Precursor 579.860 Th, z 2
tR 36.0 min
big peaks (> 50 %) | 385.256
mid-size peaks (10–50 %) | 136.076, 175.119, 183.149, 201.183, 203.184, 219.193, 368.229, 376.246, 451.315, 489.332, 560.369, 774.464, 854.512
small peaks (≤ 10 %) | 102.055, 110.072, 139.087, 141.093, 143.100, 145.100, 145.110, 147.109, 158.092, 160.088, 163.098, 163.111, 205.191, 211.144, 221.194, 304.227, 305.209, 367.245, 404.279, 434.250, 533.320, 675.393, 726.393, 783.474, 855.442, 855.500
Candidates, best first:
1. (itraq8)-AIAVDPIR (fairly confident)
Formula: C45[13C]7H91N14[15N]O14
Calculated mass: 1157.7075 Da
Explained intensity: 55%
Cleavages seen: 5 of 7
Observed mass: 1157.705 Da
Order taken from the database: V4-D5, P6-I7
What each peak is: 385.256 -> y(3), 175.119 -> y(1), 376.246 -> b(1), 774.464 -> b(5), 368.229 -> y(3)-NH3, 489.332 -> b(2), 183.149 -> internal PI-CO, 560.369 -> b(3), 305.209 -> tag ion, 211.144 -> internal PI, 158.092 -> y(1)-NH3, 367.245 -> y(3)-H2O, 783.474 -> y(7)

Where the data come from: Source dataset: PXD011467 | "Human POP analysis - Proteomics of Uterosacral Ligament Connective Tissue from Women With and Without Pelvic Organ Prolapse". The material is from Homo sapiens. Recorded for this sample: material: uterosacral ligament connective tissue. Enzyme used for proteolysis: trypsin. The data come from Q Exactive.